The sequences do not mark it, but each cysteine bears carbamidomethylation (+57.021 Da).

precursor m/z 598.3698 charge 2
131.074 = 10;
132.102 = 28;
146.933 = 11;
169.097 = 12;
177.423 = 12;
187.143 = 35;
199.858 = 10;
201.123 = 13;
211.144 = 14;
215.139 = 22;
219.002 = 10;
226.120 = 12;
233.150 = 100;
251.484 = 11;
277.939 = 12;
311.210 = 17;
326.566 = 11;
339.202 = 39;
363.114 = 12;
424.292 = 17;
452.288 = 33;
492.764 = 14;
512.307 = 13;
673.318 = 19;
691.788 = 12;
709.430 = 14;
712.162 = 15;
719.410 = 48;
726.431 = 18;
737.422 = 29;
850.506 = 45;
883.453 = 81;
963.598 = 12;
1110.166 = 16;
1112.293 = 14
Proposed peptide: LPAGLPTSLLTL [0.99]
Modified residues: none; Calculated monoisotopic mass: 1194.7224 Da; Explained intensity: 59%; Cleavages seen: 7 of 11; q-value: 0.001; From protein: Lumican (Lum, P51885); Position in protein: 199-210; Organism: Mus musculus; Neutral mass: 1194.725 Da; Cleavage: one end was not made by the enzyme; Stretches of unproven order: L1-P2, A3-G4, P6-S8
Fragment ions: 132.102 y(1) | 169.097 int. PA | 201.123 int. SL | 211.144 b(2) | 215.139 y(2)-H2O | 226.120 int. PAG | 233.150 y(2) | 311.210 a(4) | 339.202 b(4) | 424.292 a(5) | 452.288 b(5) | 512.307 int. PTSLL | 709.430 a(8) | 719.410 b(8)-H2O | 737.422 b(8) | 850.506 b(9) | 963.598 b(10)

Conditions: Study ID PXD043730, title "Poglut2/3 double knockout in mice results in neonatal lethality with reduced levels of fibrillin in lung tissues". Material from Mus musculus was analysed. Digestion of the proteins employed trypsin. The instrument in this experiment was Q Exactive; ions were fragmented by HCD.